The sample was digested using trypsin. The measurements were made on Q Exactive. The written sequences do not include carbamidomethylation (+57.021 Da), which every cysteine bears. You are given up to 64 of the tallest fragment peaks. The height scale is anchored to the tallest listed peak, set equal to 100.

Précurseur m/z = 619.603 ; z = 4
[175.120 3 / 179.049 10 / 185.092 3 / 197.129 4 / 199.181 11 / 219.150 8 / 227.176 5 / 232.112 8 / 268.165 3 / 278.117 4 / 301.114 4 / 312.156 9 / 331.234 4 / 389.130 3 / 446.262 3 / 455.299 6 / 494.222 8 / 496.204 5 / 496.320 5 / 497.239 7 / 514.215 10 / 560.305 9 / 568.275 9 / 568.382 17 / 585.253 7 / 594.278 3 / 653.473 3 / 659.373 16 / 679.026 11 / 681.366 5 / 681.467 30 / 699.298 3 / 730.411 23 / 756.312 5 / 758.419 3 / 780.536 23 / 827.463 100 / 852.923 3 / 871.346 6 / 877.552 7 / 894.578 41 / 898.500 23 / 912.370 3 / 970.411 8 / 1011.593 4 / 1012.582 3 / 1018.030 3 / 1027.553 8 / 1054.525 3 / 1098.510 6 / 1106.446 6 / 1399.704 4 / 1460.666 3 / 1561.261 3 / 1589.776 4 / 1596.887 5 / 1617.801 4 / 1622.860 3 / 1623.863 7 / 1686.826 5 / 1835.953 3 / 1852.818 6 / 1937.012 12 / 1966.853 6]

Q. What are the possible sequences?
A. KVQVLIVNPVDSDAVAPAVNDAIK 99%

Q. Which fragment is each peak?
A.
331.23 y3
446.26 y4
560.31 y5
659.37 y6
730.41 y7
827.46 y8
898.50 y9
455.30 b4
568.38 b5
681.47 b6
780.54 b7
894.58 b8
496.32 b9^2+
219.15 b4-H2O^2+
877.55 b8-NH3
653.47 a6
197.13 internal PV
199.18 internal LI-CO
227.18 internal LI
268.17 internal VAP
301.11 internal NDA
312.16 internal PVD
389.13 internal DSDA
497.24 internal PAVND
514.22 internal PVDSD
568.28 internal PAVNDA
585.25 internal PVDSDA
Apparently also in the isolation window: FVCVDGPEFDAHKVDFDGMMR (4+), giving y1 175.12, y4 494.22, y7 871.35, y8 970.41, y9 1098.51, y17 1966.85